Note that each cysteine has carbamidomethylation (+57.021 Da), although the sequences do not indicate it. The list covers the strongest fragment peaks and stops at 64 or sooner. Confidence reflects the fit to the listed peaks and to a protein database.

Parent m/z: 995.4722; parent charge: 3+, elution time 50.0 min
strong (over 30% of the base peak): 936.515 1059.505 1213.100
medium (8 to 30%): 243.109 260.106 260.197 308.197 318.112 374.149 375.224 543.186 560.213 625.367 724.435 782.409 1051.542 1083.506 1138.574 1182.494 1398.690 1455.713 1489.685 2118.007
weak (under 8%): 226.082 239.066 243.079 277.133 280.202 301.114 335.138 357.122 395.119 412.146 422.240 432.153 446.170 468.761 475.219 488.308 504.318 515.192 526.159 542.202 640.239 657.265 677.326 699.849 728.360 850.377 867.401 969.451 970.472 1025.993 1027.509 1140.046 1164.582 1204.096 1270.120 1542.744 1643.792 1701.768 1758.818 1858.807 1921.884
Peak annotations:
ion	m/z
y2 +LK	260.197
y3 +D	375.224
y4 +I	488.308
y5 +H	625.367
y6 +V	724.435
y8 +PD	936.515
y8++	468.761
y9 +D	1051.542
y10 +S	1138.574
y12 +PY	1398.690
y12++	699.849
y13 +G	1455.713
y13++	728.360
y14 +S	1542.744
y15 +T	1643.792
y16 +D	1758.818
y17 +Y	1921.884
y19 +PV	2118.007
y19++	1059.505
y21++ +PI	1164.582
y22++ +P	1213.100
y23++ +N	1270.120
b3 +GEM	318.112
b4 +Q	446.170
b5 +N	560.213
b6 +P	657.265
b8 +PI	867.401
y22-H2O++	1204.096
b5-H2O	542.202
b5-NH3	543.186
b6-NH3	640.239
b8-NH3	850.377
int QN	243.109
int MQ	260.106
int PPI	308.197
int MQN	374.149
int NPPI	422.240
int PVYD	475.219
int PPIPV	504.318
int PDVHID	677.326
Candidate sequences:
* GEMQNPPIPVYDTSGPYSDPDVHIDLK [0.99]
Mods: none
Elemental formula: C132H198N32O45S
Calculated mass: 2983.3910 Da
Precursor mass error: +1.3 ppm
Share of listed intensity explained: 76%
Backbone bonds with an ion: 19 of 26
Species: Cupriavidus necator
Measured neutral mass: 2983.395 Da
Order not shown by the fragments: G1-M3, P7-I8, P9-V10, P16-Y17, P20-D21, L26-K27

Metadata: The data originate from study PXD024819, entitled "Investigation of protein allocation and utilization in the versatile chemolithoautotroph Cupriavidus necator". The biological material was derived from Cupriavidus necator H16. The study asks how the chemolithoautotroph Cupriavidus necator H16 allocates its proteome across growth conditions. Cells were grown in chemostats limited by fructose, formate, succinate or ammonium, with the dilution (growth) rate raised stepwise from 0.05 to 0.25 per hour. Steady-state proteomes were quantified label-free and used to constrain a resource balance analysis model. Sample conditions: strain: H16 (DSM 428); genome: GCA_000009285.2; material: whole cells; setting: chemostat steady state; medium: minimal medium, ammonium limitation (fructose carbon source); dilution rate: 0.25 per hour. Cleaved with trypsin. Peptides were fragmented with HCD and the spectra were recorded on Q Exactive HF.